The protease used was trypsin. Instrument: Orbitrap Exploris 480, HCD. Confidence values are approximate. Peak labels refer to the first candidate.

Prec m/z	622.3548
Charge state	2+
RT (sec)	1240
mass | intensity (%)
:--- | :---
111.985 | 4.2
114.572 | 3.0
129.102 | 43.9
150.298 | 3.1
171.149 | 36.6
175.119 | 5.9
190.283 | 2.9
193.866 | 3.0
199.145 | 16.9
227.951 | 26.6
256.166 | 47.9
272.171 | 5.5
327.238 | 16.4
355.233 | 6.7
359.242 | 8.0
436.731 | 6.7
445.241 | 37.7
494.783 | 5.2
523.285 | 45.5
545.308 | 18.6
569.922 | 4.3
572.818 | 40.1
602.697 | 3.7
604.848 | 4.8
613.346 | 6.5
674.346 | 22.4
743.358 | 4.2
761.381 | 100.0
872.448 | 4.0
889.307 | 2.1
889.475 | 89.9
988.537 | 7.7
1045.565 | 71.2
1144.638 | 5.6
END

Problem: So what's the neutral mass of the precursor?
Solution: That works out to 1242.695 Da: (m/z − 1.00728) × 2.

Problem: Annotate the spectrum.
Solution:
* 171.15 = a2
* 175.12 = y1
* 199.15 = b2
* 256.17 = b3
* 327.24 = a4
* 355.23 = b4
* 359.24 = y3
* 436.73 = y8-NH3++
* 445.24 = y8++
* 494.78 = y9++
* 523.29 = y10++
* 545.31 = y5
* 572.82 = y11++
* 613.35 = p-H2O++
* 674.35 = y6
* 743.36 = y7-H2O
* 761.38 = y7
* 872.45 = y8-NH3
* 889.48 = y8
* 988.54 = y9
* 1045.57 = y10
* 1144.64 = y11

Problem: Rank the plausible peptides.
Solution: VVGVKSEGEIAR
Confidence: firm

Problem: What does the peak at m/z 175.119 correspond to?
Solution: The peak at m/z 175.119 comes from y1, that is, the last residue (R), charge 1+.

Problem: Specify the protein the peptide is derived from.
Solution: Rab GDP dissociation inhibitor beta (Gdi2, Q61598, Mus musculus), residues 265 to 276; the same sequence is also encoded elsewhere (other genes: 2).